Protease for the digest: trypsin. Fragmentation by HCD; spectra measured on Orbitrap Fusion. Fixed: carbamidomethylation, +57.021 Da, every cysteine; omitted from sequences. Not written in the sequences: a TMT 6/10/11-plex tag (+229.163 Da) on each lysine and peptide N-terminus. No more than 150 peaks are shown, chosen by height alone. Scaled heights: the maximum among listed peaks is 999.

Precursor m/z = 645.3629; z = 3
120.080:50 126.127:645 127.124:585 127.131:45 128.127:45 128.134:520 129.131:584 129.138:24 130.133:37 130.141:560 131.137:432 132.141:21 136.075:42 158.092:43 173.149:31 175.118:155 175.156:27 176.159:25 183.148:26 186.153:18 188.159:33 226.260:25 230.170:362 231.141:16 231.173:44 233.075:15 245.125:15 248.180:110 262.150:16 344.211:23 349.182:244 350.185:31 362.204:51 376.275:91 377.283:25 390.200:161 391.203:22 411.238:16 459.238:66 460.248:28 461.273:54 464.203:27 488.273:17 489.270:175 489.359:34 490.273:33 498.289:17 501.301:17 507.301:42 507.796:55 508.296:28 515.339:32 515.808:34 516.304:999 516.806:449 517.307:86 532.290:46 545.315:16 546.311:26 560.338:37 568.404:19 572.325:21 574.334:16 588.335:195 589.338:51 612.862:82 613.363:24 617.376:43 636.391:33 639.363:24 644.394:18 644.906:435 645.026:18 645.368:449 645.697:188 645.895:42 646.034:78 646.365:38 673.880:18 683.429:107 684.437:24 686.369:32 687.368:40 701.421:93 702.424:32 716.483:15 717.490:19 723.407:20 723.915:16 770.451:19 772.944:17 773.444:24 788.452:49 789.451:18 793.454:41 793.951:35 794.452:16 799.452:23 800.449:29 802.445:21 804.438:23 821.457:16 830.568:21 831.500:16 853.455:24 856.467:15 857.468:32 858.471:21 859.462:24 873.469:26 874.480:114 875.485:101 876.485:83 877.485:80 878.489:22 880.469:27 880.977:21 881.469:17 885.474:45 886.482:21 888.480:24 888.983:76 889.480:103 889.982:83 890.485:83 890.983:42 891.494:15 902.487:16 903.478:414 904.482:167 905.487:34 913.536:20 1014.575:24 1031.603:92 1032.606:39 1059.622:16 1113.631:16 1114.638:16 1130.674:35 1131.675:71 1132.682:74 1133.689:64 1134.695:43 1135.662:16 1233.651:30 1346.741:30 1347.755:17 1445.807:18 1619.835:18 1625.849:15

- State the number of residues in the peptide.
  Its length is 13 residues.

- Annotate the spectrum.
  y1 +R (175.118), y2 +S (262.150), y3 +S (349.182), y4 +D (464.203), y5 +K (821.457), y5^2+ (411.238), y7 +PL (1031.603), y7^2+ (516.304), y9 +SD (1233.651), y10 +L (1346.741), y10^2+ (673.880), y11 +V (1445.807), y11^2+ (723.407), y12^2+ +V (772.944), b1 +C (390.200), b2 +V (489.270), b3 +V (588.335), b4 +L (701.421), b5 +S (788.452), b6 +D (903.478), b10^2+ (793.454), y1-17 (158.092), y2-17 (245.125), y5-17 (804.438), y7-17 (1014.575), y7-18^2+ (507.301), y7-17^2+ (507.796), b5-18 (770.451), b6-18 (885.474), a1 (362.204), a2 (461.273), a3 (560.338), a6 (875.485), prec-18^3+ (639.363), internal PLK (568.404), internal DPLK (683.429), whole tag (230.170), reporter (126.127), reporter (127.124), reporter (127.131), reporter (128.127), reporter (128.134), reporter (129.131), reporter (129.138), reporter (130.133), reporter (130.141), reporter (131.137), reporter M+1 (132.141), whole tag M+1 (231.173), y3 M+1 (350.185), b1 M+1 (391.203), b2 M+1 (490.273), y7-17^2+ M+1 (508.296), y7^2+ M+1 (516.806), y7^2+ M+2 (517.307), b3 M+1 (589.338), internal DPLK M+1 (684.437), b4 M+1 (702.424), y11^2+ M+1 (723.915), y12^2+ M+1 (773.444), b5 M+1 (789.451), b10^2+ M+1 (793.951), b10^2+ M+2 (794.452), a6 M+1 (876.485), a6 M+2 (877.485), a6 M+3 (878.489), b6-18 M+1 (886.482), b6 M+1 (904.482), b6 M+2 (905.487), y7 M+1 (1032.606), y10 M+1 (1347.755)

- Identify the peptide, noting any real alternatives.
  #1 CVVLSDPLKDSSR (prob. 0.99)

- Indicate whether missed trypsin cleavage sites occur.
  1; cleavage was missed after K9.